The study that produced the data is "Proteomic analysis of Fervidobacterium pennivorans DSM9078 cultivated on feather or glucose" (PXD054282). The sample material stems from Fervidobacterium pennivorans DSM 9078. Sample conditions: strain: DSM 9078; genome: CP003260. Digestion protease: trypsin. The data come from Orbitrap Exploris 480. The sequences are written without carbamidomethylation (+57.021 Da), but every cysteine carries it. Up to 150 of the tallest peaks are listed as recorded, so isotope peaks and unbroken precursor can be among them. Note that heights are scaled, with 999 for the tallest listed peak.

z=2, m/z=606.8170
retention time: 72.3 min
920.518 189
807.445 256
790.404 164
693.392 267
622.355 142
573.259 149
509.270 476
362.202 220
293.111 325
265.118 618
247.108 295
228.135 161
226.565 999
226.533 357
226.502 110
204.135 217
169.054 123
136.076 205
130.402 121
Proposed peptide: EYLNAIFGTGK [high, 99%]
PTMs: none; Formula: C56H85N13O17; Theoretical neutral mass: 1211.6186 Da; Precursor mass error: +0.7 ppm; Matched intensity: 55%; Backbone bonds with an ion: 6 of 10; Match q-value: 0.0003; Source protein: CotH protein (Ferpe_1819, H9UEC7); Location: 516-526; Species: Fervidobacterium pennivorans; Observed mass: 1211.619 Da; Order taken from the database: E1-Y2, L3-N4, G8-T9, G10-K11
Marked peaks: 136.076 (immonium Y), 204.135 (y(2)), 228.135 (internal-LN), 265.118 (a(2)), 293.111 (b(2)), 362.202 (y(4)), 509.270 (y(5)), 622.355 (y(6)), 693.392 (y(7)), 790.404 (y(8)-17), 920.518 (y(9))